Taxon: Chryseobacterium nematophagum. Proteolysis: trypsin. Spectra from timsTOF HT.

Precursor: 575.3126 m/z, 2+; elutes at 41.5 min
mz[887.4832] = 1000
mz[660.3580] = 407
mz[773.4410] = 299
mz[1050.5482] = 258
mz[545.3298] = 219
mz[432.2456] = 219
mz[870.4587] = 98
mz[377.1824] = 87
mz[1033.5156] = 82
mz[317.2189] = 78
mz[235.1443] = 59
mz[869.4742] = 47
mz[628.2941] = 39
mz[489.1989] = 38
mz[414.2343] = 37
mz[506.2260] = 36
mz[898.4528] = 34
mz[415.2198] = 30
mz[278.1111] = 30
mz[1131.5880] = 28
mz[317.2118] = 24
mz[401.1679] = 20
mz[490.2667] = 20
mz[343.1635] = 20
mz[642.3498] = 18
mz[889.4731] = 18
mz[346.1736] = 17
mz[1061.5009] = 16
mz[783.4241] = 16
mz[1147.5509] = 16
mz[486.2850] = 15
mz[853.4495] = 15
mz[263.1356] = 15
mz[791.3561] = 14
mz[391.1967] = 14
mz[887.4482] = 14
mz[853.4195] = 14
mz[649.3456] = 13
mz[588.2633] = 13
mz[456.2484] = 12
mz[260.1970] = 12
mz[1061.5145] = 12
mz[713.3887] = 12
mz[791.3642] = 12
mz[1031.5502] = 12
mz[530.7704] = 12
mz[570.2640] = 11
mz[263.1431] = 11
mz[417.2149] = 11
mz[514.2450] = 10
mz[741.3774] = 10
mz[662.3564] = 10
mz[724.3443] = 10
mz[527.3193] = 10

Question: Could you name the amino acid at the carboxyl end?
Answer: K, lysine.

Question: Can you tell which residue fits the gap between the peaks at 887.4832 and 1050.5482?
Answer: A gap of 163.0650 fits tyrosine (Y), residue mass 163.0633.

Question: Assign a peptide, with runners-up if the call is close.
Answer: VYNLDIN[Deamidated]GLK (0.99)

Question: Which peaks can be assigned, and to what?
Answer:
| m/z | ion |
|---|---|
| 260.1970 | y2 |
| 317.2189 | y3 |
| 432.2456 | y4 |
| 545.3298 | y5 |
| 660.3580 | y6 |
| 773.4410 | y7 |
| 887.4832 | y8 |
| 1050.5482 | y9 |
| 377.1824 | b3 |
| 490.2667 | b4 |
| 414.2343 | y4-H2O |
| 415.2198 | y4-NH3 |
| 642.3498 | y6-H2O |
| 869.4742 | y8-H2O |
| 870.4587 | y8-NH3 |
| 1033.5156 | y9-NH3 |
| 588.2633 | b5-NH3 |
| 235.1443 | a2 |
| 278.1111 | YN internal |
| 343.1635 | NLD internal |
| 391.1967 | YNL internal |
| 401.1679 | DIN[Deamidated]G internal |
| 456.2484 | NLDI internal |
| 506.2260 | YNLD internal |

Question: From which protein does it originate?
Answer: T9SS C-terminal target domain-containing protein (D1632_11050, A0A3M7LD22), residues 48 to 57 (shared; other genes: 1).

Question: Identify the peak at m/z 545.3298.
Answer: The peak at m/z 545.3298 comes from y5, that is, the last 5 residues (INGLK), charge 1+.

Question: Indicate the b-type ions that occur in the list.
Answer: b3 and b4.